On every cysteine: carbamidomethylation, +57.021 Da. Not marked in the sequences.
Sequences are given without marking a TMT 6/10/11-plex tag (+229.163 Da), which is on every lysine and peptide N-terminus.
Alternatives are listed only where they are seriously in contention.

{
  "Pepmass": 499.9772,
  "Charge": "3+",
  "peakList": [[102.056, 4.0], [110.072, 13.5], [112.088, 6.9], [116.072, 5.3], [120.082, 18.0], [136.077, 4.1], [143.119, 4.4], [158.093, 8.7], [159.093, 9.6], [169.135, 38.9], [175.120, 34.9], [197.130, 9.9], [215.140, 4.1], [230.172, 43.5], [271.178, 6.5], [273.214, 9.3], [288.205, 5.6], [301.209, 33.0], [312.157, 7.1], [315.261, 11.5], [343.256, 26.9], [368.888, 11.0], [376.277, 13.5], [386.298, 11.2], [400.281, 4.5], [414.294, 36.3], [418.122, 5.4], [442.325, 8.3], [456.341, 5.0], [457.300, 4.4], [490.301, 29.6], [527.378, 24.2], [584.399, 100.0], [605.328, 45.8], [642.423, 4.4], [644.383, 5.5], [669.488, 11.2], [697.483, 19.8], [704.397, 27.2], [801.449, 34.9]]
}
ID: AILGLPVDTTLR [almost certain]
Molecular formula: C65[13C]4H121N16[15N]O19
Share of listed intensity explained: 77%
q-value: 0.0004
Protein match: Formate-dependent phosphoribosylglycinamide formyltransferase (purT, Q0KAH8)
Position in protein: 313-324
Assignments:
ion	m/z
Imm-R-NH3	112.088
y1-NH3	158.093
int. PV-CO	169.135
y1	175.120
int. PV	197.130
int. TL	215.140
cleaved tag	230.172
y2-NH3	271.178
a1	273.214
y2	288.205
b1	301.209
int. PVD	312.157
a2	386.298
b2	414.294
y4	490.301
b3	527.378
b4	584.399
y5	605.328
a5	669.488
b5	697.483
y6	704.397
y7	801.449

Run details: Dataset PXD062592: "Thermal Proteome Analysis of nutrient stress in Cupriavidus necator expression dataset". Sample source (organism): Cupriavidus necator H16. The peptides come from proteins digested with trypsin. Measurements were performed with Q Exactive as the instrument. Multiply charged fragments may be listed at their singly charged m/z, since the data were charge-deconvoluted.